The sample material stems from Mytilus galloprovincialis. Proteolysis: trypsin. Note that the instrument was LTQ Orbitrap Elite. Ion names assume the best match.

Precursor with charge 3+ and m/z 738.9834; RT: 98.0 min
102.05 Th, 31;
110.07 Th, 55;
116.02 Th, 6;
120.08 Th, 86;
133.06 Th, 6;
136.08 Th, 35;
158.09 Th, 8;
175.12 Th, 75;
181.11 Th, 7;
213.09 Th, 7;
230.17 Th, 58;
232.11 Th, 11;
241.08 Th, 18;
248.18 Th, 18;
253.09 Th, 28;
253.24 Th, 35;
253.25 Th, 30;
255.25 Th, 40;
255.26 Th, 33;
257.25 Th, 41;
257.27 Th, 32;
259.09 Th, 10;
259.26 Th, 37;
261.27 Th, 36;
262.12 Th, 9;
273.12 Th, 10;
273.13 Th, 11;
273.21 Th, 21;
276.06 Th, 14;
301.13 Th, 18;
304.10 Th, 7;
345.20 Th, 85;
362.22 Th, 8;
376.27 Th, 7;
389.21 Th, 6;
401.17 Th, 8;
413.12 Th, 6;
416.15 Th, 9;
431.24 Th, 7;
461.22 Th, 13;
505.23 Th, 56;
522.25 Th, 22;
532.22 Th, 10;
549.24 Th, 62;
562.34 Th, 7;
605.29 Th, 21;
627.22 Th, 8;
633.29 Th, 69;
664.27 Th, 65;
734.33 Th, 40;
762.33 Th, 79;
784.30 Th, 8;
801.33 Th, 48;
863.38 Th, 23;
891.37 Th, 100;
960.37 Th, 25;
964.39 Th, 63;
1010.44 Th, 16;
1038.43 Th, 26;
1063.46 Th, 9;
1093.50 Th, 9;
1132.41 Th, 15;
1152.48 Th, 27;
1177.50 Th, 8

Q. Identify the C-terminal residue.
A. Arginine [R].

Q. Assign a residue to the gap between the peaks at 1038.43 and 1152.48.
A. Observed difference: 114.05. Matching residue: asparagine (N). Residue mass: 114.04.

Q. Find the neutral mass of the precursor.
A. 2213.928 Da, which is the difference m/z − 1.00728 multiplied by 3.

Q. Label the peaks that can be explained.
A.
175.12 y1
389.21 y3
549.24 y4
664.27 y5
801.33 y6
401.17 y6(2+)
964.39 y7
1063.46 y8
1177.50 y9
345.20 b1
505.23 b2
633.29 b3
762.33 b4
891.37 b5
1038.43 b6
1152.48 b7
158.09 y1-NH3
273.12 y2-NH3
532.22 y4-NH3
784.30 y6-NH3
605.29 a3
734.33 a4
863.38 a5
1010.44 a6
241.08 internal-EE-H2O
253.09 internal-HD
259.09 internal-EE
262.12 internal-FN
273.13 internal-YH-CO
276.06 internal-DC[+57.0215]
301.13 internal-YH
413.12 internal-HDC[+57.0215]
416.15 internal-YHD
102.05 immonium E
110.07 immonium H
120.08 immonium F
136.08 immonium Y
230.17 intact tag

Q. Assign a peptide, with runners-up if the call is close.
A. [+229.1629]-N[+0.9840]C[+57.0215]QEEFNVYHDC[+57.0215]VDR
Confidence: confident, 99%
Other possibilities: none in contention

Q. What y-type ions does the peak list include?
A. y1, y3, y4, y5, y6, y7, y8 and y9.

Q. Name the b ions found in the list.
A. b1, b2, b3, b4, b5, b6 and b7.

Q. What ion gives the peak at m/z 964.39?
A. m/z 964.39 is assigned as y7, that is, the last 7 residues (YHDCVDR), charge 1+.